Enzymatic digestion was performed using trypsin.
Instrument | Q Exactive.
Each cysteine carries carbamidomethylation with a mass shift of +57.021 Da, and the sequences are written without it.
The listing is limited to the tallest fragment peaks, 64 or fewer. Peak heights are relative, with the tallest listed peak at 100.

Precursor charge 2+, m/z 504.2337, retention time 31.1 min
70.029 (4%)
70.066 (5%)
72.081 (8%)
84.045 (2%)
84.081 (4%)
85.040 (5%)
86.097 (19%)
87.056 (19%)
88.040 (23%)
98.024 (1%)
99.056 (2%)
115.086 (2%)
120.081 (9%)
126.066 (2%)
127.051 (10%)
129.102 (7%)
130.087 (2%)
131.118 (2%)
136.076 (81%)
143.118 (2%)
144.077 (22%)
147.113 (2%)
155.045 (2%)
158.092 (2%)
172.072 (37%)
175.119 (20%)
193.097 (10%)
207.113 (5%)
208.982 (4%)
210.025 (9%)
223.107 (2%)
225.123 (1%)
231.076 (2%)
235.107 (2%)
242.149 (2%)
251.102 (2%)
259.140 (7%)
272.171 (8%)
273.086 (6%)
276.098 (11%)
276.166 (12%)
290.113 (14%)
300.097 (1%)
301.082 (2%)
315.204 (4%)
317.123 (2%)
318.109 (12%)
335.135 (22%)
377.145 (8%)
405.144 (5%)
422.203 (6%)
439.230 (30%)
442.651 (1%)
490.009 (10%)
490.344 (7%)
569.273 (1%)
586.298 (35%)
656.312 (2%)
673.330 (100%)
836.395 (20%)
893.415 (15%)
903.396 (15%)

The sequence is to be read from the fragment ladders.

The precursor's neutral mass is 1006.453 Da, given m/z 504.2337 and charge 2+.

y ladder as read from the C-terminus, with water plus a proton (19.018) as the base:
y1 175.119: +156.101 = R
y2 276.166: +101.047 = T
y3 439.230: +163.064 = Y
y4 586.298: +147.068 = F
y5 673.330: +87.032 = S
y6 836.395: +163.065 = Y
y7 893.415: +57.020 = G
Subtracting the last y ion from MH+: 114.05 = N

Series: b; read from: N-terminus; start: a proton (1.007):
b2 172.072: +171.065 = tentatively G + N, order unknown
b3 335.135: +163.063 = Y

The matching peptide is NGYSFYTR; 1006.451 Da is its calculated mass.

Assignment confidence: 99%
Explained peaks: y5 673.33, immonium Y 136.08, b2 172.07, y4 586.30, y3 439.23, a2 144.08, b3 335.14, y6 836.40, y1 175.12, a1 87.06, y7 893.42, b3-NH3 318.11, y2 276.17, immonium F 120.08, y2-NH3 259.14, y3-NH3 422.20, b4-NH3 405.14, int. SF-CO 207.11, int. SF 235.11, b3-H2O 317.12, b2-NH3 155.05, int. YS-CO 223.11, y1-NH3 158.09, int. YS 251.10, y4-NH3 569.27